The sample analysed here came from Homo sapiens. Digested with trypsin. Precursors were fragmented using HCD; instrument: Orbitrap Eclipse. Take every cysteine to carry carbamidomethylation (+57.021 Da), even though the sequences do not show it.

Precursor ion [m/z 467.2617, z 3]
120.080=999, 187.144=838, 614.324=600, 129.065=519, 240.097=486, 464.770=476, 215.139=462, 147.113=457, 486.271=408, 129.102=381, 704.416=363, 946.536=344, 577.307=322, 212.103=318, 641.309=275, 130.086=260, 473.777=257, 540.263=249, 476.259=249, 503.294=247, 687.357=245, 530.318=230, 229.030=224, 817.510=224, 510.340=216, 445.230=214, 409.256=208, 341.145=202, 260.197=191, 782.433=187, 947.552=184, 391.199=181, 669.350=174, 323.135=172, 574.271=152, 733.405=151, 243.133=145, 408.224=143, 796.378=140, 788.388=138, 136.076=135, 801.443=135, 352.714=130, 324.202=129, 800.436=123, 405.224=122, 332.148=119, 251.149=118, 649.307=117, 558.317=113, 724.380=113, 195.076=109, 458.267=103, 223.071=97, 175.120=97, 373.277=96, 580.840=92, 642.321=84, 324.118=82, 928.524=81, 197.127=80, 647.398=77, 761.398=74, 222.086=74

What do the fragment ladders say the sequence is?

A precursor at m/z 467.2617 with charge 3+ means a neutral mass of 1398.763 Da.

y ladder (C-terminus first), start = water + proton (19.018):
y1 147.113: +128.095 = K
y2 260.197: +113.084 = L/I
y3 373.277: +113.080 = L/I
y4 510.340: +137.063 = H
y5 647.398: +137.058 = H
y6 704.416: +57.018 = G
y7 817.510: +113.094 = L/I
y8 946.536: +129.026 = E
From: last y ion; to: whole peptide (MH+); difference: 453.23 = a gap of unknown composition

Series: b; read from: N-terminus; start: a proton (1.007):
b? 240.097: +239.090 = a gap of unknown composition
b? 341.145: +101.048 = T

Joining the ladders at b 341.145 and y 946.536: 113.10 = L/I

These steps get as far as [239.090 Da]TLELGHHLLK, leaving the gaps open. L = Leu or Ile.

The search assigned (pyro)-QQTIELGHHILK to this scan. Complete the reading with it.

(pyro)-QQ weighs 239.091, for the gap of 239.090.
Calculated mass 1398.762 Da; observed 1398.763 Da.

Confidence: 99%
What each peak is: y1 +K 147.113 | y2 +L 260.197 | y3 +I 373.277 | y3++ 187.144 | y4 +H 510.340 | y5 +H 647.398 | y5++ 324.202 | y6 +G 704.416 | y6++ 352.714 | y7 +L 817.510 | y7++ 409.256 | y8 +E 946.536 | y8++ 473.777 | y9++ +I 530.318 | y10++ +T 580.840 | b2 +(pyro)-QQ 240.097 | b3 +T 341.145 | y1-H2O 129.102 | y1-NH3 130.086 | y8-H2O 928.524 | y8-H2O++ 464.770 | b2-H2O 222.086 | b2-NH3 223.071 | b3-H2O 323.135 | b3-NH3 324.118 | a2 212.103 | int(TI-H2O) 197.127 | int(TI) 215.139 | int(IE) 243.133 | int(HI) 251.149 | int(GHH) 332.148 | int(LGHH) 445.230
Likely co-fragmented peptide: RISEQFTAM(ox)FR (3+), giving y1 175.120 | y4 540.263 | b5 614.324 | y5 641.309 | b6 761.398